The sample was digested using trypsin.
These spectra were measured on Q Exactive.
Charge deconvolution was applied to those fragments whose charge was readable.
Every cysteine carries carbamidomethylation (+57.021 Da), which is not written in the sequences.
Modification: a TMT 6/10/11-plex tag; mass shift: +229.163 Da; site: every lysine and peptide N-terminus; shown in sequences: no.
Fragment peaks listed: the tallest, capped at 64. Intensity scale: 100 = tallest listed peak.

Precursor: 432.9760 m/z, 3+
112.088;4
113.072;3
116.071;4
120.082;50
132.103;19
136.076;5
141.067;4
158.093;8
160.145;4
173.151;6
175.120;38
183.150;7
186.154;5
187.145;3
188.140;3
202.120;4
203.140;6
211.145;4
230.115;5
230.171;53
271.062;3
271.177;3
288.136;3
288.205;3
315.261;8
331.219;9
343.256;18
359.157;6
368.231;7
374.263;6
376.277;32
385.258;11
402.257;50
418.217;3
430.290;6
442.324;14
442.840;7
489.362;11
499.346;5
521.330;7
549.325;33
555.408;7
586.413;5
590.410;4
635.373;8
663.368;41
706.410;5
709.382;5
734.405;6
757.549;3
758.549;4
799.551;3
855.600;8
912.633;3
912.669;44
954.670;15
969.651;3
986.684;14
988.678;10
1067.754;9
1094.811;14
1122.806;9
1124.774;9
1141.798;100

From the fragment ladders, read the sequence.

Converting the precursor at m/z 432.9760 (3+) to neutral mass gives 1295.906 Da.

y ions read from the C-terminal end; the starting point is water plus a proton (19.018):
y1 175.120: +156.102 = R
y2 288.205: +113.085 = L/I
y3 385.258: +97.053 = P
y5 855.600: +470.342 = a gap that fits K(+229.16) + L/I (order open)
y6 954.670: +99.070 = V
Difference between MH+ and the last y ion: 342.24 = L/I with the terminal +229.16

b series, read from the N-terminus, beginning at a proton (1.007):
b1 343.256: +342.249 = L/I with the terminal +229.16
b2 442.324: +99.068 = V
b3 555.408: +113.084 = L/I
b4 912.669: +357.261 = K(+229.16)
b6 1122.806: +210.137 = a gap that fits L/I + P (order open)
From the final b ion to the whole peptide (MH+ minus water): 156.10 = R

The peptide LVIKPLR is the match, with a theoretical mass of 1295.906 Da. Note that the steps do not separate L from I.

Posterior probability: 0.99
Fragment assignments:
m/z 175.120: y1
m/z 288.205: y2
m/z 385.258: y3
m/z 855.600: y5
m/z 954.670: y6
m/z 343.256: b1
m/z 442.324: b2
m/z 555.408: b3
m/z 912.669: b4
m/z 1122.806: b6
m/z 158.093: y1-NH3
m/z 271.177: y2-NH3
m/z 368.231: y3-NH3
m/z 315.261: a1
m/z 1094.811: a6
m/z 112.088: imm R-NH3
m/z 230.171: intact tag